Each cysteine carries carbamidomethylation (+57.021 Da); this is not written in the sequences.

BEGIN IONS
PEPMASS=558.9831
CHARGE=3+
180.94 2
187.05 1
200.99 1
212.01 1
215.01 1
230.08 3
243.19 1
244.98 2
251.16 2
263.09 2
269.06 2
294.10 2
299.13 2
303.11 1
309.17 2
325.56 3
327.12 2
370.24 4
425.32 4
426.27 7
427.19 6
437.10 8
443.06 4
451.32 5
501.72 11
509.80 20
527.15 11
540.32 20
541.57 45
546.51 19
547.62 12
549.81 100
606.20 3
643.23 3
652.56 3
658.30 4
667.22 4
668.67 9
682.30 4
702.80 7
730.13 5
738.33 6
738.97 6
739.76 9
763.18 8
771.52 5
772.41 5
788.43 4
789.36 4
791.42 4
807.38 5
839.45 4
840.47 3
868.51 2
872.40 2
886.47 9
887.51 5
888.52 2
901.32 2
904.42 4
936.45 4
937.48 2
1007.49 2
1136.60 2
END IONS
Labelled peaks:
- 668.67: y5
- 739.76: y6 +A
- 868.51: y7 +E
- 738.97: y12^2
- 788.43: y13^2 +V
- 807.38: b7
- 936.45: b8 +E
- 1136.60: b10 +AE
- 763.18: b13^2 +IIR[Label:13C(6)]
- 937.48: b8+i
What it could be:
1) VVDR[Label:13C(6)]DSEEAEIIR[Label:13C(6)]K[Label:2H(4)], 90%
PTMs: a heavy SILAC label on R4, a heavy SILAC label on R13 and a SILAC label on K14
Chemical formula: C57[13C]12H115[2H]4N21O26
Theoretical neutral mass: 1673.9289 Da
Precursor mass error: -0.8 ppm
Explained intensity: 11%
Observed mass: 1673.927 Da
Order not shown by the fragments: D3-E7, I11-R13

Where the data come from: Species: Homo sapiens. Sample details: strain: Flp-In T-REx 293; material: cells; time: 3 h induction. The sample was digested using trypsin. Acquired on LTQ Orbitrap Elite. The fragment scans are low resolution (about ±0.5 m/z).